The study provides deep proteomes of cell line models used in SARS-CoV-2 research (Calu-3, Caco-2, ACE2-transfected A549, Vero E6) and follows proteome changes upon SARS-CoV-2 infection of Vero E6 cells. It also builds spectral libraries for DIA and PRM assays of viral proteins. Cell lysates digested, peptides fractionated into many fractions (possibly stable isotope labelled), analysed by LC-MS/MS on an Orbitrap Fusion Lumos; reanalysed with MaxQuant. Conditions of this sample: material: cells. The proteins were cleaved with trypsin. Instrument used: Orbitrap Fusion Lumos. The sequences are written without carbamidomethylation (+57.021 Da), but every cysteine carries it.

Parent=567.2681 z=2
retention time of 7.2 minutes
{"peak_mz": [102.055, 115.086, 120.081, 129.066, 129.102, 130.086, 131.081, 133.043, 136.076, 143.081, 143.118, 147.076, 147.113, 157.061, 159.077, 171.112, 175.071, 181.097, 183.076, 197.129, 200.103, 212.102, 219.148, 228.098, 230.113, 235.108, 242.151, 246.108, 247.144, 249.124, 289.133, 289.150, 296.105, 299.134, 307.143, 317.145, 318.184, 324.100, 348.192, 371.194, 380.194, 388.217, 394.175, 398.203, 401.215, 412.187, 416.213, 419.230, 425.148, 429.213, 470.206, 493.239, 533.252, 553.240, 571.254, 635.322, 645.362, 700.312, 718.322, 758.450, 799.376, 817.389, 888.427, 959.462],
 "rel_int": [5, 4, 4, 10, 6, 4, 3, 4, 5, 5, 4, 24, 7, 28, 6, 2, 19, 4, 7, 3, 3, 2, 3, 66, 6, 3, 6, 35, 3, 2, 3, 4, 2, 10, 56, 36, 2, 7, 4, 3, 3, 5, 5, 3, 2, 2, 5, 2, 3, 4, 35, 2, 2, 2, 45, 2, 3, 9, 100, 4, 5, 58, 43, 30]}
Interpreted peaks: 147.113 -> y1; 307.143 -> y2; 470.206 -> y3; 571.254 -> y4; 718.322 -> y5; 817.389 -> y6; 888.427 -> y7; 959.462 -> y8; 175.071 -> b2; 246.108 -> b3; 317.145 -> b4; 416.213 -> b5; 129.102 -> y1-18; 130.086 -> y1-17; 289.133 -> y2-18; 553.240 -> y4-18; 700.312 -> y5-18; 799.376 -> y6-18; 157.061 -> b2-18; 228.098 -> b3-18; 299.134 -> b4-18; 398.203 -> b5-18; 147.076 -> a2; 289.150 -> a4; 388.217 -> a5; 115.086 -> int(AA-28); 131.081 -> int(SA-28); 143.081 -> int(AA); 143.118 -> int(AV-28); 159.077 -> int(SA); 171.112 -> int(AV); 212.102 -> int(SAA-18); 219.148 -> int(VF-28); 230.113 -> int(SAA); 242.151 -> int(AAV); 247.144 -> int(VF); 249.124 -> int(FT); 296.105 -> int(YC-28); 324.100 -> int(YC); 348.192 -> int(VFT); 394.175 -> int(FTY-18); 412.187 -> int(FTY); 419.230 -> int(AVFT); 425.148 -> int(TYC); 120.081 -> immonium F; 133.043 -> immonium C(cam); 136.076 -> immonium Y
First choice: SSAAVFTYCK, probability 99%
PTMs: only the fixed ones
Molecular formula: C50H76N12O16S
Calculated monoisotopic mass: 1132.5223 Da
Explained intensity: 92%
Neutral mass: 1132.522 Da